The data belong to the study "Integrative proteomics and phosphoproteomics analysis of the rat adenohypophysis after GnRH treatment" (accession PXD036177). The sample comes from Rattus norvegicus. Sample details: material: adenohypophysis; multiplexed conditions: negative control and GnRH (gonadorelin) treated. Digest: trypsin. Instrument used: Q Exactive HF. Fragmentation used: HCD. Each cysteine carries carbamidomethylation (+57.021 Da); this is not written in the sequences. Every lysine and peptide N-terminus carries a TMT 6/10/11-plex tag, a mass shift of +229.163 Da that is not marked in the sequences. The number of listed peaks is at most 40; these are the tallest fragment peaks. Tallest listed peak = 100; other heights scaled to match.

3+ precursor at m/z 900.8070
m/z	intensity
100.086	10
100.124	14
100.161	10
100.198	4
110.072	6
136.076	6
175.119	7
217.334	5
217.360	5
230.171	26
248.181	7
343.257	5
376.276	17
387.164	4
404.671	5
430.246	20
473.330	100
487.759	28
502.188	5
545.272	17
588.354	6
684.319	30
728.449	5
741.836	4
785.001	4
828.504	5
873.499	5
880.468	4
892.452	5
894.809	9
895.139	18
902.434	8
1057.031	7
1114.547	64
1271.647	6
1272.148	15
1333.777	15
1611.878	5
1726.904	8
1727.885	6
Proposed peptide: LKEFLEDYDDDRDDPK
Confidence: 99%
Next best: none
Elemental formula: C111[13C]12H189N24[15N]3O40 | Calculated monoisotopic mass: 2699.3899 Da | Explained intensity: 74% | Backbone bonds with an ion: 9 of 15 | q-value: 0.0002 | Order not shown by the fragments: K2-E6, Y8-D9, R12-D13
Annotated peaks:
100.086	10	n/a
100.124	14	n/a
100.161	10	n/a
100.198	4	n/a
110.072	6	n/a
136.076	6	imm. Y
175.119	7	n/a
217.334	5	n/a
217.360	5	n/a
230.171	26	tag ion
248.181	7	n/a
343.257	5	b1
376.276	17	y1
387.164	4	int. DDR
404.671	5	n/a
430.246	20	y5++
473.330	100	y2
487.759	28	y6++
502.188	5	int. DDDR
545.272	17	y7++
588.354	6	y3
684.319	30	y9++
728.449	5	n/a
741.836	4	y10++
785.001	4	n/a
828.504	5	n/a
873.499	5	n/a
880.468	4	n/a
892.452	5	n/a
894.809	9	parent-H2O+++
895.139	18	parent-NH3+++
902.434	8	n/a
1057.031	7	b13++
1114.547	64	b14++
1271.647	6	n/a
1272.148	15	n/a
1333.777	15	b7
1611.878	5	b9
1726.904	8	b10
1727.885	6	n/a